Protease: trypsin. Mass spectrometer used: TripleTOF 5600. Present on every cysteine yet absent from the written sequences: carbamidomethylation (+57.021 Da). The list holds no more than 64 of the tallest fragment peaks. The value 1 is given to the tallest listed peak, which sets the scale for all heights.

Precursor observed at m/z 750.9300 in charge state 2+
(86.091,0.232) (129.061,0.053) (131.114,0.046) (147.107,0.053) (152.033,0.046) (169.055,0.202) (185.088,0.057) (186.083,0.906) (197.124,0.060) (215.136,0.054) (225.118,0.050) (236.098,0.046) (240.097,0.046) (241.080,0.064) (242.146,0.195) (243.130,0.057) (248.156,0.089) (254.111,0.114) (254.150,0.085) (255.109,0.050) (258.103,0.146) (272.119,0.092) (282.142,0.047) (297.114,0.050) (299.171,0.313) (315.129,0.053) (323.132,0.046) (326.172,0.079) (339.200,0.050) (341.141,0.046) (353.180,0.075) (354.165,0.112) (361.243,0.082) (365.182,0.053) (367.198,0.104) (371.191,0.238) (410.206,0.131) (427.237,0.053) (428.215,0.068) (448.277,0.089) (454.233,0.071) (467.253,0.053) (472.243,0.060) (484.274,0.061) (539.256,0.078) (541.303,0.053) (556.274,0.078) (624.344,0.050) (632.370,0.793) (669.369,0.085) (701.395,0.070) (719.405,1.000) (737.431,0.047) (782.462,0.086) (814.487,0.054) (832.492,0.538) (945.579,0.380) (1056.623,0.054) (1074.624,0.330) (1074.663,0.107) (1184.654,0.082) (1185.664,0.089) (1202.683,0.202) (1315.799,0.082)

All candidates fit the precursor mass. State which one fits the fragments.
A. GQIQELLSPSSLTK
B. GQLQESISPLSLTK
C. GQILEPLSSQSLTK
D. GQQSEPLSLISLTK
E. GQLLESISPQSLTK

Result: A, GQIQELLSPSSLTK. Matched b and y fragment ions: 12 for A, 9 for B, 6 for C, 3 for D and 6 for E.

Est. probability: 99%
Identified fragments: 361.243 y3; 448.277 y4; 632.370 y6; 719.405 y7; 832.492 y8; 945.579 y9; 1074.624 y10; 1202.683 y11; 299.171 b3; 427.237 b4; 556.274 b5; 669.369 b6; 782.462 b7; 701.395 y7-18; 814.487 y8-18; 1056.623 y10-18; 1184.654 y11-18; 1185.664 y11-17; 410.206 b4-17; 539.256 b5-17